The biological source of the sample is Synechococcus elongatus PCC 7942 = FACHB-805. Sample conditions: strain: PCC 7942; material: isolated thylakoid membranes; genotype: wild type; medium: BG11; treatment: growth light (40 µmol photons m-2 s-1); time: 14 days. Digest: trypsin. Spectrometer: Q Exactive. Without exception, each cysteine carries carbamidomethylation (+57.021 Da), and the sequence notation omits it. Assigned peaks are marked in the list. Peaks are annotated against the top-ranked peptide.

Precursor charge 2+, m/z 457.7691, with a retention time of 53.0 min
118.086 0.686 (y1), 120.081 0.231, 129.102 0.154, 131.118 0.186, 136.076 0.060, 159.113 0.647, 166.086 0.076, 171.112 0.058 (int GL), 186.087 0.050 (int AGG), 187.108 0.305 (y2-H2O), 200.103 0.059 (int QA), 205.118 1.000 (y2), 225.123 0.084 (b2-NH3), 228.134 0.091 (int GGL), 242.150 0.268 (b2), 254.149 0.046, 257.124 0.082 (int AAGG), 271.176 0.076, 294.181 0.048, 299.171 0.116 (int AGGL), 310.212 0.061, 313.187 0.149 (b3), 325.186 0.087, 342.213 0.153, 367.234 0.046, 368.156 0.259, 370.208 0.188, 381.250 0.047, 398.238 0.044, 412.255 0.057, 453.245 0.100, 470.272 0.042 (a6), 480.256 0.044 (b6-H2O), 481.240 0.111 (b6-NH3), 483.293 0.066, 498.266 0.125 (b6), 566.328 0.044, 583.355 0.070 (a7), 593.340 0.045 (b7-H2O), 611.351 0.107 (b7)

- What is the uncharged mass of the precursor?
  Multiplying (m/z − 1.00728) by 2 gives a neutral mass of 913.524 Da.

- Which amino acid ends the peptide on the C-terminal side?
  V, valine.

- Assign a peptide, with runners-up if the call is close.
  {"LQAAGGLVSV": "99%"}